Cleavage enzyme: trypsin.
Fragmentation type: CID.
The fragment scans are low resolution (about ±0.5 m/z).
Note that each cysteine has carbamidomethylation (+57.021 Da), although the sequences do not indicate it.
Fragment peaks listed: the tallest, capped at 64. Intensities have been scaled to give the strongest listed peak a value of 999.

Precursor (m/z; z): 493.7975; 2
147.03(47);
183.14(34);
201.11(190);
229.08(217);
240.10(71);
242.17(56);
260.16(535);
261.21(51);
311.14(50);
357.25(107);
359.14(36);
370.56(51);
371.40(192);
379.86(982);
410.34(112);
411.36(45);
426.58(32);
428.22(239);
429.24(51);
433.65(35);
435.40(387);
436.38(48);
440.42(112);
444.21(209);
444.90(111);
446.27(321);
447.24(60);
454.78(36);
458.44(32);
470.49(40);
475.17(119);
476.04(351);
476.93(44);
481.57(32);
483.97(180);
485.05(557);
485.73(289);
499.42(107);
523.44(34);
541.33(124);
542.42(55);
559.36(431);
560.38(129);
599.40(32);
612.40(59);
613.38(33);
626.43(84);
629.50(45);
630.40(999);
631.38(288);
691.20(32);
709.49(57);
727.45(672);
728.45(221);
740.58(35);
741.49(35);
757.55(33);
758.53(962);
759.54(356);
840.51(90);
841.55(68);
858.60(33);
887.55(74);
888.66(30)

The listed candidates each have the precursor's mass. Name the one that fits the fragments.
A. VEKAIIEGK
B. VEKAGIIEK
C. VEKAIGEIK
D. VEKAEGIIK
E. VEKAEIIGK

C
The number of matched b and y ions is 13 for A, 12 for B, 15 for C, 13 for D and 11 for E.

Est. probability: 0.99
Matched peaks: y6 (630.40), y7++ (379.86), y7 (758.53), b7 (727.45), prec-H2O++ (485.05), y2 (260.16), y5 (559.36), y7 isotope (759.54), y4 (446.27), y6 isotope (631.38), b4 (428.22), b7 isotope (728.45), b2 (229.08), y8++ (444.21), a2 (201.11), y5 isotope (560.38), b5 (541.33), b4-H2O (410.34), b3 (357.25), b8 (840.51), y8 (887.55), y4 isotope (447.24), y6-H2O (612.40), b7-H2O (709.49), y2-H2O (242.17), y1 (147.03), y8 isotope (888.66)